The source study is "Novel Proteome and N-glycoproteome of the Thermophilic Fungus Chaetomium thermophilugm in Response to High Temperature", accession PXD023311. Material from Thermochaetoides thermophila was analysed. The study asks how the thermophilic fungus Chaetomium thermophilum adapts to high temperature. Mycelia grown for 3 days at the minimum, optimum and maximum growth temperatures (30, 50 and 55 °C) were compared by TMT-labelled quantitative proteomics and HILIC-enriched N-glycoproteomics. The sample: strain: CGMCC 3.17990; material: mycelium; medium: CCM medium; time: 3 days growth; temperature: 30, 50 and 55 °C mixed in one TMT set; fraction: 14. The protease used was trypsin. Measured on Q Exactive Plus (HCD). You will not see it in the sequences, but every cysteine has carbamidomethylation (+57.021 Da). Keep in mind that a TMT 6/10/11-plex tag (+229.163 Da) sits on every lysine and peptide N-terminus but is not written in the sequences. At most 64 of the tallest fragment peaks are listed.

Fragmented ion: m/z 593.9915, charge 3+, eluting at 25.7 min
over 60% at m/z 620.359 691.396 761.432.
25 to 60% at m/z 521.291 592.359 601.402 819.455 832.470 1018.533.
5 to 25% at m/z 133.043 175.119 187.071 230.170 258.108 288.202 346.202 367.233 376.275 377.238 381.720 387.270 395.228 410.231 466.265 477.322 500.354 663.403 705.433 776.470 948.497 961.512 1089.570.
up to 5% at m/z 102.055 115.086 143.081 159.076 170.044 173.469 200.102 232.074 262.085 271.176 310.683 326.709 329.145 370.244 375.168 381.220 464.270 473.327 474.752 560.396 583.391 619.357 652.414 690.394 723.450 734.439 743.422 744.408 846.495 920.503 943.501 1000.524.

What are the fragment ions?
- y1, 175.119
- y2, 288.202
- y3, 387.270
- y4, 500.354
- y5, 601.402
- y6, 761.432
- y6++, 381.220
- y7, 832.470
- y8, 961.512
- y9, 1018.533
- y10, 1089.570
- b1, 377.238
- b2, 464.270
- b3, 521.291
- b4, 620.359
- b5, 691.396
- b7, 819.455
- b8, 948.497
- y2-NH3, 271.176
- y3-NH3, 370.244
- y5-H2O, 583.391
- y6-H2O, 743.422
- y6-NH3, 744.408
- y8-H2O, 943.501
- y9-H2O, 1000.524
- a5, 663.403
- a8, 920.503
- int. AA-CO, 115.086
- int. AA, 143.081
- int. GE-CO, 159.076
- int. GE, 187.071
- int. AAG, 200.102
- int. AC, 232.074
- int. AGE, 258.108
- int. CT, 262.085
- int. AAGE, 329.145
- int. CTI, 375.168
- imm. E, 102.055
- imm. C(cam), 133.043
- cleaved tag, 230.170

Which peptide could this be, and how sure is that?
{"FSGVAAGEACTIVLR": "99%"}